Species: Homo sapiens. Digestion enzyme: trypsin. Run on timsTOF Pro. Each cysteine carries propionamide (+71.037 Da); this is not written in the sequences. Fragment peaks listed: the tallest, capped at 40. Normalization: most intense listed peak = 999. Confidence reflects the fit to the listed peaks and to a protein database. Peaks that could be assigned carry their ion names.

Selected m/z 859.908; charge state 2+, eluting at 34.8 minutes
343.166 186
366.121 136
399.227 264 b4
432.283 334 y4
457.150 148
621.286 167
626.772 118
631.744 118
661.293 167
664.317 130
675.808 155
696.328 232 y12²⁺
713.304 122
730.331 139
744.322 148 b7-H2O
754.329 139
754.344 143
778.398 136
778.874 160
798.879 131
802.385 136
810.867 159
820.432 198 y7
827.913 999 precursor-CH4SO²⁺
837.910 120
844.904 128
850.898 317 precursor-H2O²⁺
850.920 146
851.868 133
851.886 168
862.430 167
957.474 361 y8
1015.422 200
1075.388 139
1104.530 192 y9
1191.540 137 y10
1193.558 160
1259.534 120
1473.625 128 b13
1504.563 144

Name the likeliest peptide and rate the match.
VLDAESM[+15.9949]HDCVSVVK
Est. probability: 0.99

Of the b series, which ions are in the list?
b4 and b13.

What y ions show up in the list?
y4, y7, y8, y9, y10 and y12.

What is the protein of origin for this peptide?
E3 ubiquitin-protein ligase HUWE1 (HUWE1, Q7Z6Z7), residues 2657 to 2671.

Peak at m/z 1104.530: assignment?
m/z 1104.530 represents y9, namely the last 9 residues (MHDCVSVVK), charge 1+.